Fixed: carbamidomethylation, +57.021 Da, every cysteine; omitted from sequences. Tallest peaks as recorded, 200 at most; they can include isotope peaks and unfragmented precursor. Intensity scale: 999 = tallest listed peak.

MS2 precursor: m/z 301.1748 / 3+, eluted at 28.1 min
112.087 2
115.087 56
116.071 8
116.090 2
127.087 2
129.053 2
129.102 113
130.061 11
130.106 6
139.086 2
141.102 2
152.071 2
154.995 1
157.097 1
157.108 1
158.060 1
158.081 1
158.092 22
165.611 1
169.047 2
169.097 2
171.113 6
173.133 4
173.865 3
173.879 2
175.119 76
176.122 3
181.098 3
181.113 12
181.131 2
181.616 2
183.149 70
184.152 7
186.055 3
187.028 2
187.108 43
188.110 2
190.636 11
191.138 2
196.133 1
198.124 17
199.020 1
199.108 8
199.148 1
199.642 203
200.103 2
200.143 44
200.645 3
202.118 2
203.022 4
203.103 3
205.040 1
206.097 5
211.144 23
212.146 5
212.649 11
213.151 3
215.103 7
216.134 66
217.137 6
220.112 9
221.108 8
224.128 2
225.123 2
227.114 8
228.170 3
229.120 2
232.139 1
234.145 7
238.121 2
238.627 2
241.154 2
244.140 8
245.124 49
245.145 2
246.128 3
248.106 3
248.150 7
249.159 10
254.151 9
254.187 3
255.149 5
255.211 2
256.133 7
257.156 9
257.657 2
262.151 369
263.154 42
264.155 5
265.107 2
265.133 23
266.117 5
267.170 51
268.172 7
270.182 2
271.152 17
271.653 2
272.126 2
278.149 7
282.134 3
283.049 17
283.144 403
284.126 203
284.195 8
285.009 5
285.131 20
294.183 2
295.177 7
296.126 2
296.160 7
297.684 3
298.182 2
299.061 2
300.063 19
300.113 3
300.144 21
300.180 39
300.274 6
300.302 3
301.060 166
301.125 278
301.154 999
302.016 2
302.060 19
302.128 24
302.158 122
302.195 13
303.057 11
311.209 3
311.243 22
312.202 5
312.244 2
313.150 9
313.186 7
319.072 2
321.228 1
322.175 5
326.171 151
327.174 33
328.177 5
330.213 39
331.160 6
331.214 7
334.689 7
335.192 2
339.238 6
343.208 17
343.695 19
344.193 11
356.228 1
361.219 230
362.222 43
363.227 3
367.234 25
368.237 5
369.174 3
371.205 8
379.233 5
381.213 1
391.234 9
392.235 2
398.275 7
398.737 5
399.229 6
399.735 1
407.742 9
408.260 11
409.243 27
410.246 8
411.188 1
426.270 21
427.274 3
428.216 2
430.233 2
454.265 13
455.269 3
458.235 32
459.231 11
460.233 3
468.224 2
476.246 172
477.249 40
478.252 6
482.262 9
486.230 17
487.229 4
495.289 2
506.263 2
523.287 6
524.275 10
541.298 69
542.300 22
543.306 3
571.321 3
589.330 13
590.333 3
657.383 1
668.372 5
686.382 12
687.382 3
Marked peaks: imm. R-NH3 (112.087), b3^2+ (157.097), y1-H2O (157.108), y1-NH3 (158.092), int. VS-H2O (169.097), y1 (175.119), y1 13C (176.122), y3^2+ (181.113), y3^2+ 13C (181.616), int. PI-CO (183.149), int. PI-CO 13C (184.152), int. VS (187.108), int. VS 13C (188.110), b2-H2O (198.124), b2-NH3 (199.108), int. PI (211.144), int. PI 13C (212.146), int. DV (215.103), b2 (216.134), b2 13C (217.137), int. ID (229.120), y4^2+ (238.627), y2-H2O (244.140), y2-NH3 (245.124), y2-H2O 13C (245.145), y2-NH3 13C (246.128), y2 (262.151), y2 13C (263.154), y2 13C2 (264.155), b5^2+ (271.152), b5^2+ 13C (271.653), b3-NH3 (296.160), b3 (313.186), int. PID (326.171), int. PID 13C (327.174), int. PID 13C2 (328.177), y6-H2O^2+ (334.689), y6-H2O^2+ 13C (335.192), int. KPI (339.238), y3-H2O (343.208), y6^2+ (343.695), y6^2+ 13C (344.193), y3 (361.219), y3 13C (362.222), y3 13C2 (363.227), a4 (398.275), y7-H2O^2+ (398.737), y7-NH3^2+ (399.229), y7^2+ (407.742), b4-H2O (408.260), b4-NH3 (409.243), b4-NH3 13C (410.246), b4 (426.270), b4 13C (427.274), int. KPID (454.265), int. KPID 13C (455.269), y4-H2O (458.235), y4 (476.246), y4 13C (477.249), y4 13C2 (478.252), b5-H2O (523.287), b5-NH3 (524.275), b5 (541.298), b5 13C (542.300), b5 13C2 (543.306), y5-H2O (571.321), y5 (589.330), y5 13C (590.333), y6-H2O (668.372), y6 (686.382), y6 13C (687.382)
Candidates: {"SKPIDVSR": "99%"}
Theoretical neutral mass: 900.5029 Da; Explained intensity: 37%; Cleavages seen: 7 of 7; From protein: Aminoacyl tRNA synthase complex-interacting multifunctional protein 1 (AIMP1, Q12904); Position in protein: 147-154; Precursor neutral mass: 900.503 Da

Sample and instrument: The sample analysed here came from Homo sapiens. Fragmented by HCD.